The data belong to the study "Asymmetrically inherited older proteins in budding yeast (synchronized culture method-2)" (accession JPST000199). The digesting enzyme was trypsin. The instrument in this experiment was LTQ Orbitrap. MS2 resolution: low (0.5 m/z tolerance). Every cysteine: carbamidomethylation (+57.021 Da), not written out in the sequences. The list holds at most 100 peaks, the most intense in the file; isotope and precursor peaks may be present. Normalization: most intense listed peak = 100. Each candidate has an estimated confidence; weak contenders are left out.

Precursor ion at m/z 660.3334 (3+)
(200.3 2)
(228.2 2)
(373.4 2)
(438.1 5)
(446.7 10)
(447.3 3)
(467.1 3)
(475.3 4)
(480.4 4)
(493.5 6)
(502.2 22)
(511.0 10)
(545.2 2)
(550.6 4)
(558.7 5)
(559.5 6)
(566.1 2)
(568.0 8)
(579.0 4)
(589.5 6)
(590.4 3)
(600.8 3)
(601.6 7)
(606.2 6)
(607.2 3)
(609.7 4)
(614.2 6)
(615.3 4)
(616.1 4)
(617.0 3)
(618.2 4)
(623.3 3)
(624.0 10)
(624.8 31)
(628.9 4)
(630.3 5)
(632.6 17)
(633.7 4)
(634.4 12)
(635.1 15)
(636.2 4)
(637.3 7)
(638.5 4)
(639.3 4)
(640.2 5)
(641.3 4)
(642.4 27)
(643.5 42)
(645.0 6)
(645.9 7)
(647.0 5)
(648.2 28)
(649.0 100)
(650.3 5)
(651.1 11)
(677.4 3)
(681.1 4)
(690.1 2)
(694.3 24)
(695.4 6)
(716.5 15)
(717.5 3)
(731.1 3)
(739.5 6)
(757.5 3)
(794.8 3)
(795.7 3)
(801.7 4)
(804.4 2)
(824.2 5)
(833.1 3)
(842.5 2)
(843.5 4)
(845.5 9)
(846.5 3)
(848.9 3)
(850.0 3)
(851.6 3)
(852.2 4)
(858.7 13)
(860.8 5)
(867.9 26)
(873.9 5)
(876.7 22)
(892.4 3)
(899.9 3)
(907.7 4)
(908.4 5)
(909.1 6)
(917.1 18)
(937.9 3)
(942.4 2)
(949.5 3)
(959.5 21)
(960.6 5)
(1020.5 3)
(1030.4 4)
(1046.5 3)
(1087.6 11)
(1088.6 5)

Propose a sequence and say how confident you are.
NLSHNQPTGANEDVELLK 99%

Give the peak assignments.
228.2 b2 | 373.4 y3 | 446.7 b8 2+ | 511.0 b10 2+ | 632.6 b12 2+ | 634.4 y12-H2O 2+ | 643.5 y12 2+ | 694.3 b6 | 695.4 b6 isotope | 716.5 y6 | 717.5 y6 isotope | 845.5 y7 | 846.5 y7 isotope | 876.7 y16 2+ | 892.4 b8 | 917.1 b17 2+ | 949.5 b9 | 959.5 y8 | 960.6 y8 isotope | 1020.5 b10 | 1087.6 y10 | 1088.6 y10 isotope